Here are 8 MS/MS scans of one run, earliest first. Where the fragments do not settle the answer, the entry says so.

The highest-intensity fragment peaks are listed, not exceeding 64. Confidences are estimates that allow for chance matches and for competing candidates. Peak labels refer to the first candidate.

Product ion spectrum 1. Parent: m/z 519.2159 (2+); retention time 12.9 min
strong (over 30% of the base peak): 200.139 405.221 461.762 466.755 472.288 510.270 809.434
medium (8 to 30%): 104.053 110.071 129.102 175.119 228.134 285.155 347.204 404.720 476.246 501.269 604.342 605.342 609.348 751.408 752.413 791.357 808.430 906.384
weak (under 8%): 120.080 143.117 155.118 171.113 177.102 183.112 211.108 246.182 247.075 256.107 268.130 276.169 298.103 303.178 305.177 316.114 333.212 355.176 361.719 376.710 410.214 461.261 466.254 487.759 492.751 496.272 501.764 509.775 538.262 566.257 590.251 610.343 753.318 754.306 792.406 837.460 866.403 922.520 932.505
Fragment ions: imm. M 104.053 | y1-H2O 129.102 | b2 247.075 | y7 791.357 | y8 906.384
Likeliest peptide: MDSSSYGYK (90%)
Mods: none
Chemical formula: C44H64N10O17S
Calculated mass: 1036.4172 Da
Matched intensity: 6%
Organism: Akkermansia muciniphila
Order not fixed by the main ion series: S3-K9
Likely also present: NLGFKEATR [z=2] - y1 175.119 | b2 228.134 | b3 285.155 | y3 347.204 | y4 476.246 | y5 604.342 | y6 751.408 | y7 808.430

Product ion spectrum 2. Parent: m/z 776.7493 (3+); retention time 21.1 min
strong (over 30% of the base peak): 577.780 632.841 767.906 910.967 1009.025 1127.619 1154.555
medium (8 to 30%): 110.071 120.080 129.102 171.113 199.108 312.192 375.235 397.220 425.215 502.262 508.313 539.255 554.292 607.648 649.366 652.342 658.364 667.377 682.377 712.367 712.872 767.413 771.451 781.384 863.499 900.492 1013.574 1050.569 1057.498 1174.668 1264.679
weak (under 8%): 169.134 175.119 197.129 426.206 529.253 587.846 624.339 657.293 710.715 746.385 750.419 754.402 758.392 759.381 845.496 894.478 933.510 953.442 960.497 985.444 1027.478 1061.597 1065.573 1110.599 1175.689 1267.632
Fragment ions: a2 171.113 | y1 175.119 | b2 199.108 | b3 312.192 | int PAQQ 425.215 | b5 508.313 | y10^2 529.253 | int PEAQK 554.292 | y11^2 577.780 | b11^2 587.846 | int PEAQKI 667.377 | y20^3 710.715 | y17^2 910.967 | b9 933.510 | y18^2 960.497 | y19^2 1009.025 | y10 1057.498 | b10 1061.597 | y20^2 1065.573 | y11 1154.555 | b11 1174.668 | y12 1267.632
Likeliest peptide: TPLPVPEAQKIPPAQQQESGGR (90%)
Mods: none
Chemical formula: C101H166N30O33
Calculated mass: 2327.2234 Da
Matched intensity: 45%
Organism: Akkermansia muciniphila
Order not fixed by the main ion series: T1-P2, P6-Q9, P13-G21

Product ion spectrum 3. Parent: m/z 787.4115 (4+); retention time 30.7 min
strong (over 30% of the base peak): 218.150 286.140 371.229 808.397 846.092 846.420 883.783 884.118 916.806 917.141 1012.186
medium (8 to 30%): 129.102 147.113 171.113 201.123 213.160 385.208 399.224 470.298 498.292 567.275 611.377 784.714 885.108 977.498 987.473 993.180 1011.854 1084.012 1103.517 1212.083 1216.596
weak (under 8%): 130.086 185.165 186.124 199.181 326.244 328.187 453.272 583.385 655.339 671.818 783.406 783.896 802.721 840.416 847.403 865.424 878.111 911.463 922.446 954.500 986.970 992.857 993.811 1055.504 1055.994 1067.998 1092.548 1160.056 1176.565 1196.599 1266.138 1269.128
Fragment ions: y1-H2O 129.102 | y1-NH3 130.086 | y1 147.113 | b2 171.113 | int IV-CO 185.165 | int GK 186.124 | y2-NH3 201.123 | int IV 213.160 | y2 218.150 | b3 286.140 | int IVL 326.244 | int DIV 328.187 | a4 371.229 | int GDIV 385.208 | b4 399.224 | a5 470.298 | b5 498.292 | y5 567.275 | a6 583.385 | b6 611.377 | y12^2 655.339 | y14^2 783.896 | y21^3 784.714 | y22^3 808.397 | y23^3 846.092 | y23^3 iso1 846.420 | y15^2 865.424 | y24^3 883.783 | y24^3 iso1 884.118 | y25^3 916.806 | y25^3 iso1 917.141 | y16^2 922.446 | y26^3 954.500 | y17^2 986.970 | y17^2 iso1 987.473 | y27^3 992.857 | y28^3 1011.854 | y28^3 iso1 1012.186 | y18^2 1055.504 | y19^2 1084.012 | y10-NH3 1092.548 | y21^2 1176.565 | y11 1196.599 | y22^2 1212.083
Likeliest peptide: LGDIVLIAGKGHENYQELSTGRIDFSDAK (99%)
Mods: none
Chemical formula: C138H220N38O46
Calculated mass: 3145.6044 Da
Matched intensity: 88%
Organism: Akkermansia muciniphila
Order not fixed by the main ion series: G9-K10, Q16-E17, S19-D24, F25-D27

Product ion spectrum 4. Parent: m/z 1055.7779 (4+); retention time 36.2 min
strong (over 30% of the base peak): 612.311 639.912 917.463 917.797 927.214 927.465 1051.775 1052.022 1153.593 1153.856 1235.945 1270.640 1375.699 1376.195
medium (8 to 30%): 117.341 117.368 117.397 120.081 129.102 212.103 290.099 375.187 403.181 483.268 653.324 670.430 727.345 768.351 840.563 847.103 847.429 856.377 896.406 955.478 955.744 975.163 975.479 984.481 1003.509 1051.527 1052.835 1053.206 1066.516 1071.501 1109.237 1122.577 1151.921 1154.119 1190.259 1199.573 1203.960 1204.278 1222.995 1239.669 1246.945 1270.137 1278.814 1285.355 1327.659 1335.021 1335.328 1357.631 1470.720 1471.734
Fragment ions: imm. F 120.081 | b3 290.099 | a4 375.187 | b4 403.181 | y4 483.268 | y5 612.311 | b6 653.324 | y6 727.345 | b7 768.351 | y22^3 847.103 | y7 856.377 | b9 896.406 | y24^3 917.463 | y24^3 iso1 917.797 | y8 984.481 | precursor-NH3^4 1051.527 | precursor-NH3^4 iso1 1051.775 | precursor-NH3^4 iso2 1052.022 | b11 1066.516 | y9 1071.501 | y10 1199.573 | y22^2 1270.137 | y22^2 iso1 1270.640 | b14 1357.631 | y24^2 1375.699 | y24^2 iso1 1376.195 | b15 1470.720 | b15 iso1 1471.734
Likeliest peptide: SSDIIHDGAGLFSGLPNPMTVGRYHSLVVQSKEDEPNPR (90%)
Mods: none
Chemical formula: C183H287N53O60S
Calculated mass: 4219.0757 Da
Matched intensity: 53%
Organism: Akkermansia muciniphila
Order not fixed by the main ion series: S1-D3, I5-H6, G8-A9, G10-L11, F12-G14, P16-N17, P18-V29, P36-R39

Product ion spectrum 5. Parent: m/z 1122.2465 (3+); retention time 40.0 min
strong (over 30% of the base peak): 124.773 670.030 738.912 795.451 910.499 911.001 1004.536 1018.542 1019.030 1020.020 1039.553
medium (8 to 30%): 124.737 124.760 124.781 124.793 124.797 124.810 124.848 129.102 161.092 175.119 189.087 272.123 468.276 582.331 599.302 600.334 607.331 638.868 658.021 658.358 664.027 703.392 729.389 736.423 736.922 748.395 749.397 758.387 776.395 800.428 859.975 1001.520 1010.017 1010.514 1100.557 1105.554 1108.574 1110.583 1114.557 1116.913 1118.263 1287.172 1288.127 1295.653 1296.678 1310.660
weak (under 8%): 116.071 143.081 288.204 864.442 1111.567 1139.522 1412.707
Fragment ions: a2 129.102 | y1 175.119 | y12^2 748.395 | b8-H2O 758.387 | b8 776.395 | y17-NH3^2 1010.017 | y17-NH3^2 iso1 1010.514 | y17^2 1018.542 | y10 1295.653 | b26-H2O^2 1412.707
Likeliest peptide: VGGATYQVPLEVDPARSESLAM[+15.9949]RWIVNYAR (60%); else another sequence or form (40%)

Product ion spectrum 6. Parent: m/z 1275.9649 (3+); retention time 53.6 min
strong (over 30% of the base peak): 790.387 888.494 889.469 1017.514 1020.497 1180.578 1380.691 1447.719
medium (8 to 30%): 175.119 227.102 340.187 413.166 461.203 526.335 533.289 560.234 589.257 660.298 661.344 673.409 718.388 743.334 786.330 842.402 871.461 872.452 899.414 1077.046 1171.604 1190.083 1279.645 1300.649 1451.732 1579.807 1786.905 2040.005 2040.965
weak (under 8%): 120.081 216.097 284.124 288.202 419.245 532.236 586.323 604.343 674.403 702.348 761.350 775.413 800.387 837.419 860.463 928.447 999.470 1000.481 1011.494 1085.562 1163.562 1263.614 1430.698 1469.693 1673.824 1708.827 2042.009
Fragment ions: imm. F 120.081 | y1 175.119 | b2 216.097 | int PE 227.102 | int PAD 284.124 | y2 288.202 | int PEL 340.187 | int PADE 413.166 | y3 419.245 | int PSFE 461.203 | y4 533.289 | int PADEF 560.234 | b5 604.343 | int PSFEQA 660.298 | y5 661.344 | b6 718.388 | b7 775.413 | y6 790.387 | b15^2 837.419 | b8-NH3 871.461 | b8 888.494 | y7 889.469 | y15^2 928.447 | y8-NH3 1000.481 | y17-H2O^2 1011.494 | y8 1017.514 | y17^2 1020.497 | y18^2 1077.046 | y9-NH3 1163.562 | b11 1171.604 | y9 1180.578 | y20^2 1190.083 | y21^2 1263.614 | y10 1279.645 | b12 1300.649 | y11 1380.691 | b13-NH3 1430.698 | b13 1447.719 | y12 1451.732 | y25^2 1469.693 | y13 1579.807 | b15 1673.824 | y14 1708.827 | b16 1786.905 | y17 2040.005
Likeliest peptide: SQFKLNGLPADEFPELPSFEQATVYQVEQNMLR (99%)
Mods: none
Chemical formula: C172H261N43O54S
Calculated mass: 3824.8720 Da
Matched intensity: 82%
Organism: Akkermansia muciniphila
Order not fixed by the main ion series: S1-Q2, F3-L5, P9-D11, P14-E15, P17-S18

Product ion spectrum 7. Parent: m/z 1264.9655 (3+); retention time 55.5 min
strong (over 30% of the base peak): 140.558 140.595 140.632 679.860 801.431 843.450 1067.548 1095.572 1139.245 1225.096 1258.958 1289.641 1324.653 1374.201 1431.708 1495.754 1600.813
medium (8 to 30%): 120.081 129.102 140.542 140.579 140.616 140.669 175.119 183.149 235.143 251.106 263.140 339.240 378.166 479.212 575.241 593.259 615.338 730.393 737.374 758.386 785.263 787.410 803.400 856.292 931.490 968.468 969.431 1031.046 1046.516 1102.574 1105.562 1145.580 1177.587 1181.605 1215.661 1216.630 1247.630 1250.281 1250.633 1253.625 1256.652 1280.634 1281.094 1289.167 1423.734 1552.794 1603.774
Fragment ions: imm. F 120.081 | y1 175.119 | a2 235.143 | b2 263.140 | int PLK 339.240 | b3 378.166 | b4 479.212 | b5-H2O 575.241 | b5 593.259 | y11^2 615.338 | y12^2 679.860 | y13^2 737.374 | y7-NH3 758.386 | b7 803.400 | y15^2 843.450 | b8 931.490 | y18^2 1031.046 | b9 1046.516 | y19^2 1095.572 | y31^3 1139.245 | b10 1145.580 | y32^3 1177.587 | y21^2 1181.605 | b11 1216.630 | y22^2 1225.096 | precursor-H2O^3 1258.958 | y23-NH3^2 1280.634 | y24^2 1324.653 | y25^2 1374.201 | b13 1431.708 | y27^2 1495.754 | y29^2 1600.813 | b15 1603.774
Likeliest peptide: VYDTNPLKDVAQSGDELFDIVDELNQVTGQGTRR (99%)
Mods: none
Chemical formula: C162H258N46O59
Calculated mass: 3791.8602 Da
Matched intensity: 57%
Organism: Akkermansia muciniphila
Order not fixed by the main ion series: V1-Y2, P6-L7, G14-D15, L17-D19, I20-V21, L24-R33

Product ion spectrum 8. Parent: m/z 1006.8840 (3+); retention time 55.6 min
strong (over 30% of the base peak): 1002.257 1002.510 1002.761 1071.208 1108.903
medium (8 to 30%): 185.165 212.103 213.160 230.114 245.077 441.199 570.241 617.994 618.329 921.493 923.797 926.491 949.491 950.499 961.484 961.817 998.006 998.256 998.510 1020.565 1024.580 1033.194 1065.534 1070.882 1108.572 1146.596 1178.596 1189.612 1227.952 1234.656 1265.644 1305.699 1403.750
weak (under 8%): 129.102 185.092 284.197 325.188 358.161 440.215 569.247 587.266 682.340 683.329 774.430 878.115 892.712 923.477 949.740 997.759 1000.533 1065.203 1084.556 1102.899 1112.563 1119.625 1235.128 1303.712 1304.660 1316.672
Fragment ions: a2 185.165 | b2 213.160 | b3 284.197 | y7 774.430 | y8 921.493 | y17^2 949.491 | b18^2 950.499 | y9 1020.565 | b10 1024.580 | y10 1119.625 | y11 1234.656 | y24^2 1303.712 | y12 1305.699 | y26^2 1403.750
Likeliest peptide: LVAEGVEARVPYKGMLADVVFQLMGGLR (90%)
Mods: none
Chemical formula: C136H224N36O37S2
Calculated mass: 3017.6195 Da
Matched intensity: 16%
Organism: Akkermansia muciniphila
Order not fixed by the main ion series: L1-V2, G5-V10, Y12-L16, Q22-R28

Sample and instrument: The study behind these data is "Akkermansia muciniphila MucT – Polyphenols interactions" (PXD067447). The material is from Akkermansia muciniphila ATCC BAA-835. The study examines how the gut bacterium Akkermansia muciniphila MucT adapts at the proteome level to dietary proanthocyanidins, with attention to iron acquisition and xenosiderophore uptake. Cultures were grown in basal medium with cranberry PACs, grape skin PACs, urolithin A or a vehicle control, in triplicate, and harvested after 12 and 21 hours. Experimental condition: strain: MucT (ATCC BAA-835); material: cells; medium: basal medium; treatment: vehicle control; time: 12 h. Protein digestion was performed with trypsin. MS/MS on Orbitrap Exploris 480, fragmentation by HCD.